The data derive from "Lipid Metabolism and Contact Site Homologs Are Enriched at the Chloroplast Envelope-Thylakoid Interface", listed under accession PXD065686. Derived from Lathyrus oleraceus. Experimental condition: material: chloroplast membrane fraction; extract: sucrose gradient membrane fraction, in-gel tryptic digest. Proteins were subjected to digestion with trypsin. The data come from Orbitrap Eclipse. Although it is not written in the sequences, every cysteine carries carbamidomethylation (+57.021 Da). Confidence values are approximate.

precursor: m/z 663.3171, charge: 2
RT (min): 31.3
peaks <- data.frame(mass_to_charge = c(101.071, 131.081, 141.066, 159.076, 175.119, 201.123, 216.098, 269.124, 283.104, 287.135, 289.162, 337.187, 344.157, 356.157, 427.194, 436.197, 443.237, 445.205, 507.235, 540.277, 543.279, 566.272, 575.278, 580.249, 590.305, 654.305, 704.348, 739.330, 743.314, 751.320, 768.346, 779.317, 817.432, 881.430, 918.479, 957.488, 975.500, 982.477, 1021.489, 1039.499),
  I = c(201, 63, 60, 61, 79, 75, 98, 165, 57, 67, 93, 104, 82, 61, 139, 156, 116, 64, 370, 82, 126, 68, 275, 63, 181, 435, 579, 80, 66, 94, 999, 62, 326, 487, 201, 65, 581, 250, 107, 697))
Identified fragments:
  175.119 y1
  289.162 y2
  436.197 y3
  507.235 y4
  654.305 y5
  768.346 y6
  881.430 y7
  982.477 y8
  1039.499 y9
  159.076 b2
  287.135 b3
  344.157 b4
  445.205 b5
  443.237 y4-CH4SO
  590.305 y5-CH4SO
  704.348 y6-CH4SO
  751.320 y6-NH3
  817.432 y7-CH4SO
  918.479 y8-CH4SO
  975.500 y9-CH4SO
  1021.489 y9-H2O
  575.278 y10-H2O(2+)
  141.066 b2-H2O
  269.124 b3-H2O
  427.194 b5-H2O
  540.277 b6-H2O
  131.081 a2
  216.098 internal SQ
  101.071 immonium Q
Potential peptides:
1. ASQGTINFAM(ox)NR (0.99)
PTMs: oxidation on M10; Elemental formula: C54H88N18O19S; Mass error: +0.2 ppm; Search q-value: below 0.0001; From protein: Saccharopine dehydrogenase NADP binding domain-containing protein (KIW84_074118, A0A9D4VRV3); Species: Pisum sativum